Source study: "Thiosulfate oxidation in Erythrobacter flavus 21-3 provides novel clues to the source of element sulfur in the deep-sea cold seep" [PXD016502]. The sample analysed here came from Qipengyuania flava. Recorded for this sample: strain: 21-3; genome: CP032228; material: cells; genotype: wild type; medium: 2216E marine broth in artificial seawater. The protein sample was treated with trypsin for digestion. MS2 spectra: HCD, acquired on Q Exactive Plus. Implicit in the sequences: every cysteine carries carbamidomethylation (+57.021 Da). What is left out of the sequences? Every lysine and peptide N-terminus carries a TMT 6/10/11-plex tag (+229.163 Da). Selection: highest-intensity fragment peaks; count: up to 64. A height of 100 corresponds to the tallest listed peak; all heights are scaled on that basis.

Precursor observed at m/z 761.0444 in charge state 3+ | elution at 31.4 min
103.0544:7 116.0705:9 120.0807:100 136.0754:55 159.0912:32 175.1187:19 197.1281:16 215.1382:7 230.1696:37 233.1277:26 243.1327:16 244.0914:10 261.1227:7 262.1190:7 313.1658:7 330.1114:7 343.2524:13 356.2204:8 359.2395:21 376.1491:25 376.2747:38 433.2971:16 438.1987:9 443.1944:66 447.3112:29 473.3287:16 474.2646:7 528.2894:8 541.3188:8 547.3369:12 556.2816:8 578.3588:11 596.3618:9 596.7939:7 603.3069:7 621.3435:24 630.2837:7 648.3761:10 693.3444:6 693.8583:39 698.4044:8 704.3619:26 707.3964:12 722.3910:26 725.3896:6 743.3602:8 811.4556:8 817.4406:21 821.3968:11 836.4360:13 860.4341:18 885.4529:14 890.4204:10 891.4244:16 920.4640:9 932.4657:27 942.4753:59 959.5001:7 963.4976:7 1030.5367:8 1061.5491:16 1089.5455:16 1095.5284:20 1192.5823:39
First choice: LYDTYGFPYDLTEDALR, 0.99
Modifications: only the fixed ones
Theoretical neutral mass: 2280.1153 Da
Intensity explained: 54%
Bond coverage: 14 of 16
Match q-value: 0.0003
Neutral mass: 2280.111 Da
Order not fixed by the main ion series: Y2-D3, A15-L16
Ion assignments: 120.0807 [Imm-F] | 942.4753 [b_6] | 136.0754 [Imm-Y] | 1192.5823 [y_10] | 230.1696 [tag ion] | 932.4657 [y_8] | 704.3619 [y_6] | 722.3910 [b_4] | 233.1277 [int(PY-CO)] | 376.1491 [int(PYD)] | 621.3435 [b_3] | 817.4406 [y_7] | 359.2395 [y_3] | 1095.5284 [y_9] | 175.1187 [y_1] | 197.1281 [int(LT-H2O)] | 1061.5491 [a_7] | 1089.5455 [b_7] | 885.4529 [b_5] | 343.2524 [b_1] | 474.2646 [y_4] | 596.7939 [y_10 2+] | 603.3069 [y_5] | 215.1382 [int(LT)] | 261.1227 [int(PY)]